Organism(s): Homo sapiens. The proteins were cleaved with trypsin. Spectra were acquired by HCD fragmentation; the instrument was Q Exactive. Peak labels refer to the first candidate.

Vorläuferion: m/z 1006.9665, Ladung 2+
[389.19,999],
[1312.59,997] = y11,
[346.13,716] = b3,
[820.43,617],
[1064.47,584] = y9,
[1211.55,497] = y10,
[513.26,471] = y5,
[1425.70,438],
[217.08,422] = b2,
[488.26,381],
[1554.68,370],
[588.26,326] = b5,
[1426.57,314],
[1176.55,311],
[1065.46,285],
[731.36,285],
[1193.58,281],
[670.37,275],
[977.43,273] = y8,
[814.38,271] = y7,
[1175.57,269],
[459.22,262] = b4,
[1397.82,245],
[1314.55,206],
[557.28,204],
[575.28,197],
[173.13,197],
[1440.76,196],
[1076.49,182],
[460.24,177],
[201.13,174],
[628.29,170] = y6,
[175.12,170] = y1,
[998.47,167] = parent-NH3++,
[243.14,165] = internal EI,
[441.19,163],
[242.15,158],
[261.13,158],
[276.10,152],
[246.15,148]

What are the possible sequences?
SEEIEITFSYWDGSGHR
Confidence in the match: 0.99

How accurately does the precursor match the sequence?
The calculated value is m/z 1006.9529, and the resulting error is +13.5 ppm.

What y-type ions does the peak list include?
y1, y5, y6, y7, y8, y9, y10 and y11.

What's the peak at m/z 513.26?
m/z 513.26 is y5: the last 5 residues (GSGHR), charge 1+.

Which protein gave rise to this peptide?
Protein FAM50A (FAM50A, Q14320), residues 196 to 212.